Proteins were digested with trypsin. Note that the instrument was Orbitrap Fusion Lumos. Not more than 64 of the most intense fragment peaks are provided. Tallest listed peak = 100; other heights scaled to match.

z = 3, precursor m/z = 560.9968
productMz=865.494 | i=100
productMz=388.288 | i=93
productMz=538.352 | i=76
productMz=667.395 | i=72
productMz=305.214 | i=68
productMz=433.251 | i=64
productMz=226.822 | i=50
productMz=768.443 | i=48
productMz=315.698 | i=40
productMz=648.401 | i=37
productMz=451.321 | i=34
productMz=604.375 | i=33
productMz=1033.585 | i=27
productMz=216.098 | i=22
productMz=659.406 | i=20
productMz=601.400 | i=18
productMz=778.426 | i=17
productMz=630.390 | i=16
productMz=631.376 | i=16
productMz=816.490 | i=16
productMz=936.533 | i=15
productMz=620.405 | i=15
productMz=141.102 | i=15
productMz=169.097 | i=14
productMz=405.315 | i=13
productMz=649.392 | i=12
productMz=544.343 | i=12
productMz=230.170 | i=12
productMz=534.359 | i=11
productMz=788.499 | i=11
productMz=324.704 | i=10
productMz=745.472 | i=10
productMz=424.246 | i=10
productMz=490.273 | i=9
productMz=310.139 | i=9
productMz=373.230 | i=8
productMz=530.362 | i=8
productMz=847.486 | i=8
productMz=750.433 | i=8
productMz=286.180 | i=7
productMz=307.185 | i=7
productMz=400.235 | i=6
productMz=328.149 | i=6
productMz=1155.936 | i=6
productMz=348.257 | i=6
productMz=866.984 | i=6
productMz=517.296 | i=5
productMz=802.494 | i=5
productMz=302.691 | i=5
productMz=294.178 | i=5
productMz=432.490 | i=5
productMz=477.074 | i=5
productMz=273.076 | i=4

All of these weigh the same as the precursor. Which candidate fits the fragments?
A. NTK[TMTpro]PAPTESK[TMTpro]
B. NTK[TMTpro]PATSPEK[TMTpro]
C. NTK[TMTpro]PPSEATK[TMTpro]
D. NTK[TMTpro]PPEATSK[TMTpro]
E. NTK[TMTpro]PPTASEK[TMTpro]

A - NTK[TMTpro]PAPTESK[TMTpro]. Compare the matched b and y ions: 14 for A, 11 for B, 8 for C, 9 for D and 9 for E.

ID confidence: 0.99
Fragment matches: 141.102 -> internal PA-CO; 169.097 -> internal PA; 216.098 -> b2; 305.214 -> whole tag; 310.139 -> internal PTE-H2O; 315.698 -> b3-H2O^2+; 324.704 -> b3^2+; 328.149 -> internal PTE; 373.230 -> b4^2+; 400.235 -> b5-NH3^2+; 424.246 -> y5-H2O^2+; 433.251 -> y5^2+; 451.321 -> y1; 517.296 -> y7^2+; 530.362 -> internal K[TMTpro]P; 534.359 -> internal TK[TMTpro]; 538.352 -> y2; 601.400 -> internal K[TMTpro]PA; 620.405 -> a3; 630.390 -> b3-H2O; 631.376 -> b3-NH3; 648.401 -> b3; 667.395 -> y3; 750.433 -> y4-H2O; 768.443 -> y4; 788.499 -> a5; 816.490 -> b5; 847.486 -> y5-H2O; 865.494 -> y5; 936.533 -> y6; 1033.585 -> y7